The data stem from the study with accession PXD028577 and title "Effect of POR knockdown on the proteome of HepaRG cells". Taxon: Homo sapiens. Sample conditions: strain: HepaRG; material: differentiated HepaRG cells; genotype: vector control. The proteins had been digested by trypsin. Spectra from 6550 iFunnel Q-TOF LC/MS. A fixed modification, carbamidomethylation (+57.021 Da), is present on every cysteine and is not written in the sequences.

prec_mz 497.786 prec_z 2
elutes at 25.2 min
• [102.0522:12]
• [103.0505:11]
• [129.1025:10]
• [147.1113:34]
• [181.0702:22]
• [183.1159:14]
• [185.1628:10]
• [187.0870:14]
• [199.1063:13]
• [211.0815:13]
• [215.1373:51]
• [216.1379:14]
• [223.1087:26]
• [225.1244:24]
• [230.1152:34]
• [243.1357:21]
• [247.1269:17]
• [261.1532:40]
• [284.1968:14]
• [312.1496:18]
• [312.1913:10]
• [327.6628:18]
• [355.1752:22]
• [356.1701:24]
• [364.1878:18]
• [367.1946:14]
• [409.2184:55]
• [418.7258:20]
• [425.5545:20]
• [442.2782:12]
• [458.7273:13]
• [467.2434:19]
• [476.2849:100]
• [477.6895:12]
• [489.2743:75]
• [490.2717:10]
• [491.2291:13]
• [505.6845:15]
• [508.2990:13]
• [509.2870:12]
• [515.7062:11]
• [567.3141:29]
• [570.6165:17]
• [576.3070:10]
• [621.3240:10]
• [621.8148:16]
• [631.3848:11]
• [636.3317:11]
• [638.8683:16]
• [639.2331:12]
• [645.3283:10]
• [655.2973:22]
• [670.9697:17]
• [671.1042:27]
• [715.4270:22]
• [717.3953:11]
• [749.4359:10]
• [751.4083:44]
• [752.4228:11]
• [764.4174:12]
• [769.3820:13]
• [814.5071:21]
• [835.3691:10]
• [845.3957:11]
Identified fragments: 147.1113: y_1 +K; 261.1532: y_2 +N; 715.4270: y_6; 181.0702: b_1 +[Carbamyl]-H; 621.3240: b_5; 129.1025: y_1-18; 489.2743: p-17^2
Possible identities:
  [Carbamyl]-HVDLLINK [0.65]